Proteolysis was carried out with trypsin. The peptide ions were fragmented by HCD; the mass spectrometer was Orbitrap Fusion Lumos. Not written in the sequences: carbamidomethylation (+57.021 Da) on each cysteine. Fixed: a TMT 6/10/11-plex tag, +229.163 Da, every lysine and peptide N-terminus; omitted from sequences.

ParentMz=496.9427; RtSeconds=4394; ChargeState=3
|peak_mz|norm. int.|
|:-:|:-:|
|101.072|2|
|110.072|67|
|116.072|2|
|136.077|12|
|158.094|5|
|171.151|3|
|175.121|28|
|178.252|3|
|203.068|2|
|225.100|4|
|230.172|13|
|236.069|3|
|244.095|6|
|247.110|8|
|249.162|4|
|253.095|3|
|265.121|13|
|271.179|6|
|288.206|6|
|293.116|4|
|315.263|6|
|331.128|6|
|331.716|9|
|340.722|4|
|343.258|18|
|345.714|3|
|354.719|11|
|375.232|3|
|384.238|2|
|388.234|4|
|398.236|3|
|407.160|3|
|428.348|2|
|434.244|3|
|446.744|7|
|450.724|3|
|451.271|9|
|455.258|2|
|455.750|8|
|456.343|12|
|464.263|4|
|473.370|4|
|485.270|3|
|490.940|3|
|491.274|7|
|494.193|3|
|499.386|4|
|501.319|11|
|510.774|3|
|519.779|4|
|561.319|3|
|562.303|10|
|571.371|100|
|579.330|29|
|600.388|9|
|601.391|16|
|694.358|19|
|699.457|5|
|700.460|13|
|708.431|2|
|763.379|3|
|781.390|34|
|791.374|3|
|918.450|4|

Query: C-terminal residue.
Arginine (R).

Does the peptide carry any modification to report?
No, none to report.

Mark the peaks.
- 175.12: y1 +R
- 288.21: y2 +I
- 451.27: y3 +Y
- 579.33: y4 +Q
- 694.36: y5 +D
- 781.39: y6 +S
- 918.45: y7 +H
- 343.26: b1 +L
- 456.34: b2 +L
- 571.37: b3 +D
- 708.43: b4 +H
- 354.72: b4(2+)
- 398.24: b5(2+) +S
- 455.75: b6(2+) +D
- 519.78: b7(2+) +Q
- 158.09: y1-NH3
- 271.18: y2-NH3
- 434.24: y3-NH3
- 561.32: y4-H2O
- 562.30: y4-NH3
- 763.38: y6-H2O
- 450.72: y7-H2O(2+)
- 345.71: b4-H2O(2+)
- 446.74: b6-H2O(2+)
- 510.77: b7-H2O(2+)
- 315.26: a1
- 428.35: a2
- 490.94: parent-H2O(3+)
- 203.07: internal-SD
- 225.10: internal-HS
- 244.10: internal-DQ
- 253.10: internal-DH
- 331.13: internal-SDQ
- 407.16: internal-DQY
- 494.19: internal-SDQY
- 101.07: Q immonium
- 110.07: H immonium
- 136.08: Y immonium
- 230.17: tag ion

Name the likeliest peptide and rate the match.
1. LLDHSDQYIR 0.99

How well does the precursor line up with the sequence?
Error in ppm: +8.5 (calculated m/z 496.9385).

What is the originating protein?
TPM domain-containing protein (Dhaf_3077, B8G039), residues 240 to 249.